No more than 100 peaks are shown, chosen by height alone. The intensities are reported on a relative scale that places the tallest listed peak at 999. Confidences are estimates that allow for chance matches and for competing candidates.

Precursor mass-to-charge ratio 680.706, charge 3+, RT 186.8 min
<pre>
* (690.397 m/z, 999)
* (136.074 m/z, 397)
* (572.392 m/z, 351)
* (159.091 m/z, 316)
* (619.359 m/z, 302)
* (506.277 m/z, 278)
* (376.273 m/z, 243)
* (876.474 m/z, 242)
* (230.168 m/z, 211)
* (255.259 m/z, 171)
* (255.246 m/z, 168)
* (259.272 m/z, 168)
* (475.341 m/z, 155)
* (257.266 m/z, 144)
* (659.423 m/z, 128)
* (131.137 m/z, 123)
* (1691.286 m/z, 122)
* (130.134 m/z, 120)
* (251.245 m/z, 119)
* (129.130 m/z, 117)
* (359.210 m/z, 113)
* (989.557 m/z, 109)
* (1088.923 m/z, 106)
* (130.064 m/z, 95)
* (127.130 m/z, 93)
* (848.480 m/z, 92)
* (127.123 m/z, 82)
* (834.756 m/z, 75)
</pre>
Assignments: y_1 (376.27) | y_2 (475.34) | y_3 (572.39) | y_4 (659.42) | b_1 (359.21) | b_2 (506.28) | b_3 (619.36) | b_4 (690.40) | b_5 (876.47) | b_6 (989.56) | a_5 (848.48) | imm. Y (136.07) | imm. W (159.09) | whole tag (230.17) | tag reporter (127.12) | tag reporter (127.13) | tag reporter (129.13) | tag reporter (130.13) | tag reporter (131.14)
Proposed sequence: (tmt)-EFLAWLYNDSPVK(tmt) [moderate] or (tmt)-EFIAWLYNDSPVK(tmt) [very weak]

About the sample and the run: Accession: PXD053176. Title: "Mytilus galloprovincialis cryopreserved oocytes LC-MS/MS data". Sample species: Mytilus galloprovincialis. Sample details: material: oocytes; multiplexed conditions: seawater control, DMSO 1.5 M, ethylene glycol 1.5 M, each cryoprotectant with flash freezing or monitored slow freezing; fraction: 7. Digestion of the proteins employed trypsin. Note that the instrument was LTQ Orbitrap Elite.